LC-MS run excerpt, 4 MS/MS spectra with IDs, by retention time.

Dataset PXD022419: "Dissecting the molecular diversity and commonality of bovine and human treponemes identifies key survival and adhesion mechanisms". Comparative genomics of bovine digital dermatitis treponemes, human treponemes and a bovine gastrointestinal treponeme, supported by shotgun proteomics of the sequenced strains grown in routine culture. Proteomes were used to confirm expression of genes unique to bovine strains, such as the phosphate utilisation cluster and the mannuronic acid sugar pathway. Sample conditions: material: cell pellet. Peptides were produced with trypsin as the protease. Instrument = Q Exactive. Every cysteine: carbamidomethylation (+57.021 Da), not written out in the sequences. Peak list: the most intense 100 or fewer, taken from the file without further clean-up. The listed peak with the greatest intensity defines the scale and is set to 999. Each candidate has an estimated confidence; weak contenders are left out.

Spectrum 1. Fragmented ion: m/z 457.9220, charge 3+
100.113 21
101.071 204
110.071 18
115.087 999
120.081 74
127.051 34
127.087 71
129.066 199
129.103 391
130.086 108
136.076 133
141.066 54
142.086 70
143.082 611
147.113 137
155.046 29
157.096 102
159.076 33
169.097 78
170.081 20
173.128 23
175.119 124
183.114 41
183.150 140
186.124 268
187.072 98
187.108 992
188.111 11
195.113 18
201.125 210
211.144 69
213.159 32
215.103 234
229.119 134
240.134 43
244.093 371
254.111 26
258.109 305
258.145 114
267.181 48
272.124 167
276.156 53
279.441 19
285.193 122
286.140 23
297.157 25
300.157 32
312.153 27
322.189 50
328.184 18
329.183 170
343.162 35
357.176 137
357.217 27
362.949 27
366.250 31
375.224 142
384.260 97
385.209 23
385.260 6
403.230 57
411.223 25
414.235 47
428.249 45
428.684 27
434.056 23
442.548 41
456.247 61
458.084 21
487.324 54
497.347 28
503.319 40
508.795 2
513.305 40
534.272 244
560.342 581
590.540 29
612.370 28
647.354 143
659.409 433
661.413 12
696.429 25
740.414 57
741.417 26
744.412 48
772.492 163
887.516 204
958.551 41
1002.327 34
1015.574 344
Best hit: AADVGADLVGKVEK
Probability: 99%
Next best: nothing close
Modifications: none
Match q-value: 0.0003
From protein: Putative K(+)-stimulated pyrophosphate-energized sodium pump (hppA, A0AA87NN75)
Peak assignments:
101.07	GA-CO internal
115.09	a2
129.07	GA internal
129.10	y1-H2O
130.09	y1-NH3
143.08	b2
147.11	y1
157.10	VG internal
159.08	AD-CO internal
186.12	GK internal
187.07	AD internal
187.11	DV-CO internal
188.11	DV-CO internal M+1
201.13	DL-CO internal
213.16	LV internal
215.10	DV internal
229.12	DL internal
244.09	GAD internal
258.11	b3
258.15	y2-H2O
272.12	DVG internal
276.16	y2
285.19	VGK internal
286.14	ADV internal
300.16	ADL internal
329.18	a4
343.16	ADVG internal
357.18	b4
357.22	y3-H2O
375.22	y3
384.26	VGKV internal
385.21	DLVG internal
385.26	VGKV internal M+1
414.24	GKVE internal
503.32	y4
560.34	y5
659.41	y6
772.49	y7
887.52	y8
958.55	y9
1015.57	y10

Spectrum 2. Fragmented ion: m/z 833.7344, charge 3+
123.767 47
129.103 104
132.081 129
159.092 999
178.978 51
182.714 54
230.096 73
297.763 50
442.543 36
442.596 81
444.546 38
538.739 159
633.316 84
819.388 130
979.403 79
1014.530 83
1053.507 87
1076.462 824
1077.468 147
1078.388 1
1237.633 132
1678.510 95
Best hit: KLTFTSSNSSIAWPCGEGNSEVK
Probability: 90%
Next best: nothing close
Modifications: only the fixed ones
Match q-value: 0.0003
From protein: BIG2 domain-containing protein (HMPREF9195_00010, A0AA87TFW0)
Peak assignments:
129.10	y1-H2O
159.09	immonium W
538.74	y10^2
633.32	y6
819.39	y8
979.40	y9
1053.51	b10
1076.46	y10
1077.47	y10 M+1
1237.63	b12

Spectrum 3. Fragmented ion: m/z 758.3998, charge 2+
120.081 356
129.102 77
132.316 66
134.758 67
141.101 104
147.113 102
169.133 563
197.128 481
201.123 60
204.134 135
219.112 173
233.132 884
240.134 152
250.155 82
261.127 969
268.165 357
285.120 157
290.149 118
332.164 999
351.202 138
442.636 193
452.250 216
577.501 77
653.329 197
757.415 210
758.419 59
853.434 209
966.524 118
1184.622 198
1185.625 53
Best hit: M[+15.9949]LAFALTVNSTFGK
Probability: 99%
Next best: nothing close
Modifications: oxidation on M1
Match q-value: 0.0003
From protein: Major surface protein (HMPREF9195_00983, A0AA87NTL4)
Peak assignments:
120.08	immonium F
129.10	y1-H2O
147.11	y1
197.13	b2-CH4SO
201.12	TV internal
204.13	y2
219.11	AF internal
233.13	a2
261.13	b2
268.17	b3-CH4SO
290.15	AFA internal
332.16	b3
351.20	y3
452.25	y4
653.33	y6
853.43	y8
966.52	y9
1184.62	y11
1185.63	y11 M+1

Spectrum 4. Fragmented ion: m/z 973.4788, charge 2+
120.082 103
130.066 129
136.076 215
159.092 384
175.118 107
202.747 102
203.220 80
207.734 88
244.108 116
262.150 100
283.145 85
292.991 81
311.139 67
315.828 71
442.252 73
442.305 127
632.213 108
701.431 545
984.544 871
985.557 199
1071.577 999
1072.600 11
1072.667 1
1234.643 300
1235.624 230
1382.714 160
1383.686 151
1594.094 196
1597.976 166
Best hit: WGTGYFYSPADVINISR
Probability: 90%
Next best: nothing close
Modifications: none
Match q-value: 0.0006
Peak assignments:
120.08	immonium F
136.08	immonium Y
159.09	immonium W
175.12	y1
244.11	b2
262.15	y2
283.15	YF-CO internal
311.14	YF internal
701.43	y6
984.54	y9
1071.58	y10
1234.64	y11